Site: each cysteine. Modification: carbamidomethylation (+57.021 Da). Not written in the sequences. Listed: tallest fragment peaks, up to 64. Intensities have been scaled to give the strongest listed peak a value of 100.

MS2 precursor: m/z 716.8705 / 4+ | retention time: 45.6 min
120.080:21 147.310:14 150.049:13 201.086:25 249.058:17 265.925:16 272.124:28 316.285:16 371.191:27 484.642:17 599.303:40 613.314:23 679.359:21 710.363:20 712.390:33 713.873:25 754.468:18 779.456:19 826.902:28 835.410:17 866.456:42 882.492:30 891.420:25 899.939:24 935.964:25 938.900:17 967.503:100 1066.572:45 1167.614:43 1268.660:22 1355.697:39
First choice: VGDVVEIIGLAEENASTTVTGVEMFRK (very strong, 99%)
Modifications: none
Molecular formula: C124H206N32O43S
Theoretical neutral mass: 2863.4637 Da
Precursor error: -3.8 ppm
Intensity explained: 75%
Backbone bonds with an ion: 15 of 26
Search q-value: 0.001
Measured neutral mass: 2863.453 Da
Residues whose order the peaks leave open: V1-D3, V5-E6, I8-G9, L10-A11, E13-N14, G21-V22, E23-K27
Assignments: 120.080 = imm(F) | 201.086 = internal-AE | 272.124 = b3 | 371.191 = b4 | 599.303 = b6 | 710.363 = y5 | 712.390 = b7 | 713.873 = y13^2 | 826.902 = y15-NH3^2 | 835.410 = y15^2 | 866.456 = y7 | 882.492 = b9 | 891.420 = y16-NH3^2 | 899.939 = y16^2 | 967.503 = y8 | 1066.572 = y9 | 1167.614 = y10 | 1268.660 = y11 | 1355.697 = y12

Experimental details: Digest: trypsin. Spectra from Q Exactive HF, fragmentation method HCD.